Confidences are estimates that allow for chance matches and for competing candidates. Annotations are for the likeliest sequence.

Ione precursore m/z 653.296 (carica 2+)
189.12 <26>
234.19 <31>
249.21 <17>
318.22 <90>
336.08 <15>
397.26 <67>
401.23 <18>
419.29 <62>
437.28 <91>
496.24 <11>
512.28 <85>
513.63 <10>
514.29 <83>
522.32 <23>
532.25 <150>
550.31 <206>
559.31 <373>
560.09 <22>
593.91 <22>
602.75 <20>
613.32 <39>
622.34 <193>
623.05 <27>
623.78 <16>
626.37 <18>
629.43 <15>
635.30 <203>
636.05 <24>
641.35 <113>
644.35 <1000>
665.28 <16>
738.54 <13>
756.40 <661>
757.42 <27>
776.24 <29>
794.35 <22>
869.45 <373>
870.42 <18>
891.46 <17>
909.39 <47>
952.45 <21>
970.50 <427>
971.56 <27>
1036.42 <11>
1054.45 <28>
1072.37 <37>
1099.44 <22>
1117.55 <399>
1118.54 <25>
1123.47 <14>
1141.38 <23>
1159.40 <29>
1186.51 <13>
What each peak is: 234.19: y2, 397.26: y3, 512.28: y4, 641.35: y5, 756.40: y6, 869.45: y7, 970.50: y8, 1117.55: y9, 559.31: y9(2+), 189.12: b2, 437.28: b4, 550.31: b5, 794.35: b7, 909.39: b8, 1072.37: b9, 1159.40: b10, 952.45: y8-H2O, 1099.44: y9-H2O, 593.91: y10-H2O(2+), 318.22: b3-H2O, 419.29: b4-H2O, 532.25: b5-H2O, 776.24: b7-H2O, 891.46: b8-H2O, 1054.45: b9-H2O, 1141.38: b10-H2O, 522.32: a5, 644.35: prec-H2O(2+), 757.42: y6 13C, 870.42: y7 13C, 971.56: y8 13C, 1118.54: y9 13C
Likeliest peptide: TSFTLDEDYSK (confident)
Elemental formula: C57H84N12O23 | Intensity explained: 85% | Bond coverage: 9 of 10 | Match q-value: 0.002 | Observed mass: 1304.577 Da | Order not shown by the fragments: T1-S2

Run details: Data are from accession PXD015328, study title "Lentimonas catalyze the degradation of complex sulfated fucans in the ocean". Recorded for this sample: organism: Lentimonas sp; material: cells; extract: soluble proteins, in-gel tryptic digest. Cleavage enzyme: trypsin. The measurements used LTQ Orbitrap as the mass spectrometer and CID for fragmentation. The fragment scans are low resolution (about ±0.5 m/z).